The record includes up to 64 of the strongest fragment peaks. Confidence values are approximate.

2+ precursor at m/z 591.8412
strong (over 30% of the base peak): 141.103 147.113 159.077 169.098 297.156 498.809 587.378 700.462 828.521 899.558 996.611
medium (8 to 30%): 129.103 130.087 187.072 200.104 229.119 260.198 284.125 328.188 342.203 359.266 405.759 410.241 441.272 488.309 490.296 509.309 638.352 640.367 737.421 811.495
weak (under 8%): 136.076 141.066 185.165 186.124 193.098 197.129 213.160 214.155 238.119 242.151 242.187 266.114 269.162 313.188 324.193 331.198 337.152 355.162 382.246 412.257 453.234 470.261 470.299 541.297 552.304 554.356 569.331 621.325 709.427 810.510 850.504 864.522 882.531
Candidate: DAPAQIVEVLK, probability 99%
Chemical formula: C53H91N13O17 | Calculated mass: 1181.6656 Da | Mass error: +1.9 ppm | Backbone bonds with an ion: 9 of 10 | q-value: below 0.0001 | Precursor neutral mass: 1181.668 Da
Fragment assignments:
  129.103 y1-H2O
  130.087 y1-NH3
  141.103 internal AP-CO
  147.113 y1
  159.077 a2
  169.098 internal AP
  185.165 internal IV-CO
  187.072 b2
  200.104 internal AQ
  213.160 internal IV
  214.155 internal QI-CO
  229.119 internal VE
  242.151 internal QI
  242.187 y2-H2O
  260.198 y2
  266.114 b3-H2O
  284.125 b3
  297.156 internal PAQ
  313.188 internal AQI
  324.193 internal IVE-H2O
  328.188 internal VEV
  337.152 b4-H2O
  342.203 internal IVE
  355.162 b4
  359.266 y3
  405.759 y7-H2O++
  410.241 internal PAQI
  412.257 internal AQIV
  441.272 internal IVEV
  470.261 internal QIVE
  470.299 y4-H2O
  488.309 y4
  490.296 y9-NH3++
  498.809 y9++
  509.309 internal PAQIV
  587.378 y5
  638.352 internal PAQIVE
  700.462 y6
  810.510 y7-H2O
  811.495 y7-NH3
  828.521 y7
  882.531 y8-NH3
  899.558 y8
  996.611 y9

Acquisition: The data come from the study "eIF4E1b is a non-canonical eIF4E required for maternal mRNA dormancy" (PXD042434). Sample from Danio rerio. Anti-GFP agarose immunoprecipitation from oocyte or embryo lysates, on-bead tryptic digestion; nanoLC (PepMap C18, 120 min gradient) on Orbitrap Exploris 480 or Orbitrap Eclipse with FAIMS, data-dependent acquisition. The peptides come from proteins digested with trypsin. Fragmented by HCD.